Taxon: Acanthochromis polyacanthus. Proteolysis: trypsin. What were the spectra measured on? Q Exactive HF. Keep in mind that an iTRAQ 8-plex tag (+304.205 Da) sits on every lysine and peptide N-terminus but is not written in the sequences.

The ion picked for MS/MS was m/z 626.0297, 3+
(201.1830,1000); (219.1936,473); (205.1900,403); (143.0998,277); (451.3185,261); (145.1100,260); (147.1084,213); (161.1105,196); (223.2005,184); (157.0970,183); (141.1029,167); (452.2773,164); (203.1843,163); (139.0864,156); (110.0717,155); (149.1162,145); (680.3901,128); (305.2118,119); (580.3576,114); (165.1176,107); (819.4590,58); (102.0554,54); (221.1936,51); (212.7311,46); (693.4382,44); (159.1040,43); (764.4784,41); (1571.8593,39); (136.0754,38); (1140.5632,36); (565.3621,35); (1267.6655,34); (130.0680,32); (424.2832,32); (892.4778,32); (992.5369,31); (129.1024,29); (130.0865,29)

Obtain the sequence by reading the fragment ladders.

The 3+ precursor ion, m/z 626.0297, has neutral mass 1875.067 Da.

The y ladder begins at 19.018 (water plus a proton) and is read from the C-terminus:
y1 451.3185: +432.3007 = K(+304.21)
y2 580.3576: +129.0391 = E
y3 693.4382: +113.0806 = L/I
y4 764.4784: +71.0402 = A
The whole peptide (MH+) lies 1111.60 above the last y ion, matching residues left unassigned

The b ions, taken from the N-terminus, build up from a proton (1.007):
b1 452.2773: +451.2700 = F with the terminal +304.21
b2 565.3621: +113.0848 = L/I
b3 680.3901: +115.0280 = D

From b 680.3901, y 764.4784 and the neutral mass: 432.21 = residues left unassigned

Putting the steps together: FLD[gap 432.21]ALEK. This is not a full sequence. Read L as L or I.

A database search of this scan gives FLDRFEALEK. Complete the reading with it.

432.21 = RFE (calculated 432.212)
The whole peptide comes to 1875.072 Da, against 1875.067 measured.

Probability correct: 0.99
Assigned peaks:
* 451.3185 = y1
* 580.3576 = y2
* 693.4382 = y3
* 764.4784 = y4
* 452.2773 = b1
* 565.3621 = b2
* 680.3901 = b3
* 819.4590 = b4-NH3
* 424.2832 = a1
* 102.0554 = E immonium
* 305.2118 = tag ion